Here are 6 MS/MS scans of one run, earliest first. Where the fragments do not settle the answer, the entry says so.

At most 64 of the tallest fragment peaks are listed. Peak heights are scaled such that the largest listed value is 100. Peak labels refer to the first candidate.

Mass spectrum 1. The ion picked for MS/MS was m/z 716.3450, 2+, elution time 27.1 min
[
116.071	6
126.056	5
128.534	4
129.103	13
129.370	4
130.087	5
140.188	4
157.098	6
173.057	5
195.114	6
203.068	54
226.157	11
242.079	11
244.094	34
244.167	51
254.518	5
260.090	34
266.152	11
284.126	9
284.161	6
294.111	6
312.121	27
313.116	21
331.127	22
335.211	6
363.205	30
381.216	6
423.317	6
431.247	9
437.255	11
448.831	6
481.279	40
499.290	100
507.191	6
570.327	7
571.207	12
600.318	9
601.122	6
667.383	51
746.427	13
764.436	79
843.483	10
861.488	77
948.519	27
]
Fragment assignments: y2 at 244.167; y5 at 499.290; y6 at 570.327; y7 at 667.383; y8 at 764.436; y9 at 861.488; y9(2+) at 431.247; y10 at 948.519; b3 at 312.121; b6 at 571.207; y1-H2O at 129.103; y1-NH3 at 130.087; y2-H2O at 226.157; y5-H2O at 481.279; y8-H2O at 746.427; y9-H2O at 843.483; b3-H2O at 294.111; a3 at 284.126; internal GD at 173.057; internal PP at 195.114; internal DS at 203.068; internal GDS-H2O at 242.079; internal AGD at 244.094; internal GDS at 260.090; internal PPA at 266.152; internal AGDS at 331.127; internal PPPA at 363.205
Best hit: (pyro)-QEAGDSPPPAPGTPK
Probability correct: 99%
Theoretical neutral mass: 1430.6678 Da | Explained intensity: 87%

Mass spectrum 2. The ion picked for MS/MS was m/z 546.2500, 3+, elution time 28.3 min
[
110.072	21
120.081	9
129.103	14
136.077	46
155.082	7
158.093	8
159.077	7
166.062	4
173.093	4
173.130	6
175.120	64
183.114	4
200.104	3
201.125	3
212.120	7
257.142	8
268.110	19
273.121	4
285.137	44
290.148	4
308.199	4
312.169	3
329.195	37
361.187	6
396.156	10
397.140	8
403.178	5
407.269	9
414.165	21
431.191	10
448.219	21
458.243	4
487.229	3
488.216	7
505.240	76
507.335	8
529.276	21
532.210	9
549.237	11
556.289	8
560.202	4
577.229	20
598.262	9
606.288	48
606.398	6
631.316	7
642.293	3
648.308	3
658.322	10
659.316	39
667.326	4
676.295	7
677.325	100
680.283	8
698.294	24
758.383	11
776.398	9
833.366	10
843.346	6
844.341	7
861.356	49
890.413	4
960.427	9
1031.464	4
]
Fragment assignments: y1 at 175.120; y2 at 290.148; y3 at 361.187; y4 at 448.219; y5 at 505.240; y6 at 606.288; y7 at 677.325; y8 at 776.398; b2 at 285.137; b6 at 698.294; b7 at 861.356; b8 at 960.427; b9 at 1031.464; y1-NH3 at 158.093; y2-NH3 at 273.121; y4-NH3 at 431.191; y5-H2O at 487.229; y5-NH3 at 488.216; y7-H2O at 659.316; y8-H2O at 758.383; b6-H2O at 680.283; b7-H2O at 843.346; a2 at 257.142; a7 at 833.366; internal AT-H2O at 155.082; internal TG at 159.077; internal AT at 173.093; internal PNSN(deam) at 414.165; internal PNSN(deam)Y at 577.229; internal PNSN(deam)YV at 676.295; immonium H at 110.072; immonium F at 120.081; immonium Y at 136.077
Best hit: FHPNSN(deam)YVATGSADR
Probability correct: 50%
Alternatives: FHPN(deam)SNYVATGSADR (45%)

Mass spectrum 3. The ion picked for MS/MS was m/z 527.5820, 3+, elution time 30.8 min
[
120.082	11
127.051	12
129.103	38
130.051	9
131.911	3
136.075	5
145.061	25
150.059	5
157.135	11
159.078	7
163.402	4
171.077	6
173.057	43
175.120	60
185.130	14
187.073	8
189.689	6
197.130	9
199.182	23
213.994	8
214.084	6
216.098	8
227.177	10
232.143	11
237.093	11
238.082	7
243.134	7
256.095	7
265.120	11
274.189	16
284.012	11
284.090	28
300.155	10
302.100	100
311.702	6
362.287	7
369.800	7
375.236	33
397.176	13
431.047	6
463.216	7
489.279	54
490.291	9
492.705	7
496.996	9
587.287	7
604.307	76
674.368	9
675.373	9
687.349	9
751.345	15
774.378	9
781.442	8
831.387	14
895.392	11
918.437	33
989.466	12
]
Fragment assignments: y1 at 175.120; y2 at 274.189; y3 at 375.236; y4 at 489.279; y5 at 604.307; y6 at 751.345; y8 at 895.392; b2 at 173.057; b3 at 302.100; y5-NH3 at 587.287; y6-CH4SO at 687.349; y7-CH4SO at 774.378; y9-CH4SO at 918.437; y10-CH4SO at 989.466; b3-H2O at 284.090; b4-H2O at 397.176; a2 at 145.061; internal LA-CO at 157.135; internal AS at 159.078; internal LA at 185.130; internal GE at 187.073; internal IL-CO at 199.182; internal NT at 216.098; internal IL at 227.177; internal EI at 243.134; internal GEI at 300.155
Best hit: DGEILASGSM(ox)DNTVR
Probability correct: 99%
Theoretical neutral mass: 1579.7148 Da | Explained intensity: 70%

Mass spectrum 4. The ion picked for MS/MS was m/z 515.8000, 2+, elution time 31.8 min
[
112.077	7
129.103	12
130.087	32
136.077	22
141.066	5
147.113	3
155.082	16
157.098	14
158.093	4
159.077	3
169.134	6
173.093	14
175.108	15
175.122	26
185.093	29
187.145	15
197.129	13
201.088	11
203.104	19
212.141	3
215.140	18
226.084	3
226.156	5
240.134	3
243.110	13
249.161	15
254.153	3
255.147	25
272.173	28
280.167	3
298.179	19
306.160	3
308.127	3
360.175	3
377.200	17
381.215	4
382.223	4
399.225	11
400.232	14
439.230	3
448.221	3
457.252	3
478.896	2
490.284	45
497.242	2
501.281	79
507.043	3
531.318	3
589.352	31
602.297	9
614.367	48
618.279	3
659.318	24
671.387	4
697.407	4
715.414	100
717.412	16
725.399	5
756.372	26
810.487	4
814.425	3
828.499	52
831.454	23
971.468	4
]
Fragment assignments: y1 at 175.122; y2 at 272.173; y3 at 400.232; y4 at 501.281; y5 at 614.367; y6 at 715.414; y7 at 828.499; b2 at 203.104; y1-NH3 at 158.093; y2-NH3 at 255.147; y3-H2O at 382.223; y6-H2O at 697.407; y7-H2O at 810.487; b2-H2O at 185.093; b3-H2O at 298.179; b4-H2O at 399.225; a2 at 175.108; internal TL-CO at 187.145; internal TL-H2O at 197.129; internal TL at 215.140
Best hit: TTLTITQPR
Probability correct: 99%
Theoretical neutral mass: 1029.5819 Da | Explained intensity: 55%

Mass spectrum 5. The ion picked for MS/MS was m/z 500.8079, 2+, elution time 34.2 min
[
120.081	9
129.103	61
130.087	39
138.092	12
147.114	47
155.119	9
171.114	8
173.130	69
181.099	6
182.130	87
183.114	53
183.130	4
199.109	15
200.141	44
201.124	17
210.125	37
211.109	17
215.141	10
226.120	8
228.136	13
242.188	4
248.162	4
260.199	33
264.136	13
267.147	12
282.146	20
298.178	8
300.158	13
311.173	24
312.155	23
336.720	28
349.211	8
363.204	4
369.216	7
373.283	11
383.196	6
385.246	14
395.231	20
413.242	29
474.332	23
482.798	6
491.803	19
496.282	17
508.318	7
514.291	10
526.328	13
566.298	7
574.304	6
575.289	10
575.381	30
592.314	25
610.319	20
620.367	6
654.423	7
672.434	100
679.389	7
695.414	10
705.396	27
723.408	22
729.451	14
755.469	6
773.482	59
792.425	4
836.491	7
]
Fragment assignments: y1 at 147.114; y2 at 260.199; y3 at 373.283; y4 at 474.332; y5 at 575.381; y6 at 672.434; y6(2+) at 336.720; y7 at 773.482; b2 at 228.136; y1-H2O at 129.103; y1-NH3 at 130.087; y2-H2O at 242.188; y6-H2O at 654.423; y7-H2O at 755.469; b2-H2O at 210.125; b2-NH3 at 211.109; b3-H2O at 311.173; b3-NH3 at 312.155; b6-H2O at 610.319; b7-H2O at 723.408; b8-H2O at 836.491; a2 at 200.141; p-H2O(2+) at 491.803; internal TP-CO at 171.114; internal VT-CO at 173.130; internal TP-H2O at 181.099; internal VT-H2O at 183.114; internal TP at 199.109; internal VT at 201.124; internal TI at 215.141; internal TPT-H2O at 282.146; internal VTP at 298.178; internal TPT at 300.158; internal PTTI at 413.242; internal PTTII at 526.328
Best hit: QVTPTTIIK
Probability correct: 99%
Theoretical neutral mass: 999.5964 Da | Explained intensity: 72%

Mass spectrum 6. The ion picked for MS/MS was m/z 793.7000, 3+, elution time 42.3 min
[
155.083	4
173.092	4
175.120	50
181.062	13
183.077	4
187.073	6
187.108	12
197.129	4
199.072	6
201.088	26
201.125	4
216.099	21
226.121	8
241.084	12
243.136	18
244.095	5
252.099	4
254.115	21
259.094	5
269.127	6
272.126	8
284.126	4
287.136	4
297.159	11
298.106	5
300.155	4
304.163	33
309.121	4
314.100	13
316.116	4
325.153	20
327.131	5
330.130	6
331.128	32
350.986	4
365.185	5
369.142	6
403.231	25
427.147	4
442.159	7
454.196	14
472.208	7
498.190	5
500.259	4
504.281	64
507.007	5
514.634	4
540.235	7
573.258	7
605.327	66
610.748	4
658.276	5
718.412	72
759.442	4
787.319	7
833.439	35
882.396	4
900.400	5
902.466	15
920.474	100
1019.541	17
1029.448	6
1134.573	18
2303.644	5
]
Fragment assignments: y1 at 175.120; y2 at 304.163; y3 at 403.231; y4 at 504.281; y5 at 605.327; y6 at 718.412; y7 at 833.439; y8 at 920.474; y9 at 1019.541; y10 at 1134.573; b2 at 201.088; b3 at 272.126; b5 at 472.208; b7 at 658.276; b8 at 787.319; b9 at 900.400; b10 at 1029.448; y2-NH3 at 287.136; y8-H2O at 902.466; b2-H2O at 183.077; b3-H2O at 254.115; b4-H2O at 325.153; b5-H2O at 454.196; b9-H2O at 882.396; a2 at 173.092; internal EG at 187.073; internal VS at 187.108; internal TV at 201.125; internal EE-H2O at 241.084; internal EL at 243.136; internal EE at 259.094; internal EEG-H2O at 298.106; internal GEL at 300.155; internal EEG at 316.116; internal AEE at 330.130
Best hit: EAAAEEGELESQ(deam)DVSDLTTVER
Probability correct: 65%
Alternatives: EAAAEEGELESQDVSDLTTVER selected as M+1 (30%)

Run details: Taxonomy: Homo sapiens. Digestion protease: trypsin. Spectra were acquired by HCD fragmentation.